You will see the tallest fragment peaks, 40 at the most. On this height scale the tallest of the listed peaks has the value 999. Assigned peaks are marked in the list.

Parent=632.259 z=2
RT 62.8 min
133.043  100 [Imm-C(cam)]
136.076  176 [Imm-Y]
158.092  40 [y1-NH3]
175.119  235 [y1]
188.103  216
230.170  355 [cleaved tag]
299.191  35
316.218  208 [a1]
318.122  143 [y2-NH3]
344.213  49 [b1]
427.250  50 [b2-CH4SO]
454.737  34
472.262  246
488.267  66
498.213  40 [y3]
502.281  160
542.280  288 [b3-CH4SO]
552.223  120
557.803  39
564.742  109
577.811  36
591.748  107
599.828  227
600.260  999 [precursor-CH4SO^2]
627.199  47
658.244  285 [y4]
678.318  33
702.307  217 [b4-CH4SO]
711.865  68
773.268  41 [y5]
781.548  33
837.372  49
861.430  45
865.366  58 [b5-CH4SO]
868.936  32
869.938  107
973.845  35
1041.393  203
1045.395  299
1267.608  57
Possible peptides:
- (tmt)-NM(ox)DC(cam)YC(cam)R 99%
Modified residues: a TMT 6/10/11-plex tag on the N-terminus, oxidation on M2, carbamidomethylation on C4 and carbamidomethylation on C6
Formula: C46[13C]4H79N14[15N]O17S3
Share of listed intensity explained: 58%
Source protein: Neutrophil defensin 3 (DEFA3, P59666)
Location: 63-69
Precursor neutral mass: 1262.503 Da

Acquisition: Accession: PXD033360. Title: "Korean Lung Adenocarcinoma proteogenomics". The sample was taken from Homo sapiens. Conditions of this sample: material: lung tissue; clinical group: never-smoker lung adenocarcinoma without EGFR or ALK alteration; extract: tryptic peptides, high-pH reversed-phase fraction, global proteome; fraction: 6. The enzyme used for digestion was trypsin. The measurements used Q Exactive as the mass spectrometer and HCD for fragmentation.